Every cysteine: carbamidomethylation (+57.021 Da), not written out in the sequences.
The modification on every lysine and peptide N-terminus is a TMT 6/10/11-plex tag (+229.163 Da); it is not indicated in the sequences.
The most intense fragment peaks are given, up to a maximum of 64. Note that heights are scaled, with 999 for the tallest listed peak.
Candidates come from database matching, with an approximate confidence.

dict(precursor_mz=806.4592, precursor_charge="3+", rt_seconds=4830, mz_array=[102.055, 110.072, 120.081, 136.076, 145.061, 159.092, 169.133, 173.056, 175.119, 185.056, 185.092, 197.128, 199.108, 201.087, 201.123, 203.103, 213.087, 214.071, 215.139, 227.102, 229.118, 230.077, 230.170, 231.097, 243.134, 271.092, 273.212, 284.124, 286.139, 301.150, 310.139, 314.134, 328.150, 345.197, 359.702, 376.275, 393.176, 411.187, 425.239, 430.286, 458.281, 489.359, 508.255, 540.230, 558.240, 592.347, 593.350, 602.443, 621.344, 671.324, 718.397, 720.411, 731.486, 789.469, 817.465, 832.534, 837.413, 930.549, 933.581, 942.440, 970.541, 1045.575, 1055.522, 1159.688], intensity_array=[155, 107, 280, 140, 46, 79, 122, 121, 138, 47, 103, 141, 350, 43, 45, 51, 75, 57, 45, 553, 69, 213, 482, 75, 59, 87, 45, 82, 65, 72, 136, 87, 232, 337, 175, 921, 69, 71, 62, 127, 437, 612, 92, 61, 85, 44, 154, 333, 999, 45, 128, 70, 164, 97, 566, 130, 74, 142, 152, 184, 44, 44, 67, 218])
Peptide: DLYPVIN[+0.9840]GGVPETTELLK
Assignment confidence: 0.98
Molecular formula: C105[13C]8H183N21[15N]2O34
Calculated monoisotopic mass: 2416.3507 Da
Mass error: +2.1 ppm
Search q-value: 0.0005
Identified fragments: 376.275 y1 | 489.359 y2 | 602.443 y3 | 731.486 y4 | 832.534 y5 | 933.581 y6 | 345.197 b1 | 458.281 b2 | 621.344 b3 | 718.397 b4 | 817.465 b5 | 930.549 b6 | 1045.575 b7 | 430.286 a2 | 593.350 a3 | 789.469 a5 | 145.061 int N[+0.9840]G-CO | 169.133 int PV-CO | 173.056 int N[+0.9840]G | 185.092 int TT-H2O | 197.128 int PV | 199.108 int PE-CO | 201.123 int IN[+0.9840]-CO | 203.103 int TT | 213.087 int ET-H2O | 215.139 int EL-CO | 227.102 int PE | 229.118 int IN[+0.9840] | 230.077 int N[+0.9840]GG | 231.097 int ET | 243.134 int EL | 286.139 int IN[+0.9840]G | 310.139 int PET-H2O | 328.150 int PET | 425.239 int PVIN[+0.9840] | 558.240 int PETTE | 671.324 int PETTEL | 102.055 E immonium | 136.076 Y immonium | 230.170 whole tag

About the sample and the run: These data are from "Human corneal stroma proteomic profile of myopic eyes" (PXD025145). The origin of the sample is Homo sapiens. The sample: run type: fraction series; material: corneal stroma tissue (surgical lenticule); clinical group: myopia; tmt channels: low myopia (3 pools) and high myopia (3 pools); fraction: fraction 5. Proteins were cut into peptides with trypsin. Run on Q Exactive, fragmented with HCD.